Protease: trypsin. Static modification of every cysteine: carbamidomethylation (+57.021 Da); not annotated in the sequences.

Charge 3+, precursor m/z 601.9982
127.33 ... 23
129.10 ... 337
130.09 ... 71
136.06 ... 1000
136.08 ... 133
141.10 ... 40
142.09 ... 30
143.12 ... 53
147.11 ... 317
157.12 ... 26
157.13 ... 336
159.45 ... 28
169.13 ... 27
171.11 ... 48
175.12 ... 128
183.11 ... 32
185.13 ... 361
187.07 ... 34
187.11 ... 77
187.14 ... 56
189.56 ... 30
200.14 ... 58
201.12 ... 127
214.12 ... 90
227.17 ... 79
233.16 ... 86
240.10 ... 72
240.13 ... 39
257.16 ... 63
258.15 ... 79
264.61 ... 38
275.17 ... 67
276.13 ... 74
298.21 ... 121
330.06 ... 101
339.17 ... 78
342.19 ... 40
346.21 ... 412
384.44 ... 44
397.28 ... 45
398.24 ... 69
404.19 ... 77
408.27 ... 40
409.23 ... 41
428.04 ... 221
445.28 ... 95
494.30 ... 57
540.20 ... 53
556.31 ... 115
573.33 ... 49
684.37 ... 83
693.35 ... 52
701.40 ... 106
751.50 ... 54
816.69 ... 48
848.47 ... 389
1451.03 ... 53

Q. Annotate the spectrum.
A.
* 346.21 = y3
* 848.47 = y7
* 185.13 = b2
* 129.10 = y1-H2O
* 157.13 = a2
* 147.11 = y1
* 201.12 = int. SL
* 298.21 = b3
* 556.31 = y5-NH3
* 701.40 = y6
* 445.28 = y4
* 214.12 = int. VN
* 684.37 = y6-NH3
* 258.15 = y2-NH3
* 404.19 = int. FQQ
* 276.13 = int. FQ
* 130.09 = y1-NH3
* 398.24 = int. ALVN
* 275.17 = y2
* 257.16 = y2-H2O
* 494.30 = b5-NH3
* 143.12 = int. VA-CO
* 573.33 = y5
* 171.11 = int. VA
* 397.28 = b4
* 183.11 = int. SL-H2O

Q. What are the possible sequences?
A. IALVNMNSLFQQVAQK (very strong)

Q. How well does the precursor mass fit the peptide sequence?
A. Calculated m/z 601.9977 implies an error of +0.8 ppm.

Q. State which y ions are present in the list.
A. y1, y2, y3, y4, y5, y6 and y7.

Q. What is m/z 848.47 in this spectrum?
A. m/z 848.47 is assigned as y7, that is, the last 7 residues (FQQVAQK), charge 1+.